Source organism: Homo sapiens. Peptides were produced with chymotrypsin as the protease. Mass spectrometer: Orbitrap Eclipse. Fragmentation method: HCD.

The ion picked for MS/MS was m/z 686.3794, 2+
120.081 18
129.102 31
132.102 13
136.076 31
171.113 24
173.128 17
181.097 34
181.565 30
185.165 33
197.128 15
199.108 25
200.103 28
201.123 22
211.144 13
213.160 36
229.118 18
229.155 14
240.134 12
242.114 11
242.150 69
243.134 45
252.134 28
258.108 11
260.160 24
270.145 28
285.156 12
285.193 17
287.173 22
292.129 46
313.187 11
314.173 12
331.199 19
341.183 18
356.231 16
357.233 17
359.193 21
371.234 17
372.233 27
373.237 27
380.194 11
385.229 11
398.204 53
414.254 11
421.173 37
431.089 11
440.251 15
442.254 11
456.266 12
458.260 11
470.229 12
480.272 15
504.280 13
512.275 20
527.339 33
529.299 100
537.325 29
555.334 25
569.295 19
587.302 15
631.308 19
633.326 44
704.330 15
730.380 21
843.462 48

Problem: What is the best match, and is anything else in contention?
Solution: LVYQEPIPTAQL - 99%

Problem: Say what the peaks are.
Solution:
132.102 y1
136.076 immonium Y
185.165 a2
213.160 b2
242.150 y2-18
243.134 y2-17
252.134 internal-PTA-18
260.160 y2
270.145 internal-PTA
313.187 y3-18
314.173 y3-17
331.199 y3
398.204 internal-PTAQ
421.173 internal-YQE
504.280 b4
512.275 y5-17
529.299 y5
633.326 b5
730.380 b6
843.462 b7

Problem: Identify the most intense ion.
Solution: Assignment for m/z 529.299: y5, i.e. the last 5 residues (PTAQL), charge 1+.

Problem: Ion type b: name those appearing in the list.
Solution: b2, b4, b5, b6 and b7.

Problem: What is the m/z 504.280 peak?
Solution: The ion at m/z 504.280 is b4, corresponding to the first 4 residues (LVYQ), charge 1+.

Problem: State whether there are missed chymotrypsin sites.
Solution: Cleavage did not occur after L1 and Y3; the total is 2.